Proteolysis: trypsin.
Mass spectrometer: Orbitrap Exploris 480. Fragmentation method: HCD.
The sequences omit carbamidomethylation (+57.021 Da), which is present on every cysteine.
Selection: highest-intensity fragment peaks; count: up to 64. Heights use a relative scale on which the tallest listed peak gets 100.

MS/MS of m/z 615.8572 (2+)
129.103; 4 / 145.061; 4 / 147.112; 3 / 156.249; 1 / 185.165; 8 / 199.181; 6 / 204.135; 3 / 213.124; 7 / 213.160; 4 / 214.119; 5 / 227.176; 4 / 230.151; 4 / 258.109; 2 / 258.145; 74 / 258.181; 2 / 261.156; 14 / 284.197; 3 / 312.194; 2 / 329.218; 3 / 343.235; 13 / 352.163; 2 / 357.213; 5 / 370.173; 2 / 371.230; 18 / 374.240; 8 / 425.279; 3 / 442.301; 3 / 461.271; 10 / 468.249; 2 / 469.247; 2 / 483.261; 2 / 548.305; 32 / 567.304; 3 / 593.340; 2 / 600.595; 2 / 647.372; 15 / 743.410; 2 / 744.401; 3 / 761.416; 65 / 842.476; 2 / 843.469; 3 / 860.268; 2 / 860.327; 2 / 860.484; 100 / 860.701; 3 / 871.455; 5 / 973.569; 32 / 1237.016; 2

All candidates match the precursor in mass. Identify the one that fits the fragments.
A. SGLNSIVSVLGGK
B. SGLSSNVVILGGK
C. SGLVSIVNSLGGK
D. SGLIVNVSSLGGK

Option D. Matched ions (b and y): 7 for A, 9 for B, 9 for C and 13 for D.

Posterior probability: 99%
Ion assignments: 129.103 y1-H2O; 145.061 b2; 147.112 y1; 185.165 int(IV-CO); 199.181 int(LI-CO); 204.135 y2; 213.160 int(IV); 214.119 int(VN); 227.176 int(LI); 230.151 a3; 258.145 b3; 261.156 y3; 284.197 int(GLI); 343.235 a4; 357.213 y4-NH3; 371.230 b4; 374.240 y4; 461.271 y5; 548.305 y6; 647.372 y7; 743.410 y8-H2O; 761.416 y8; 842.476 y9-H2O; 860.484 y9; 973.569 y10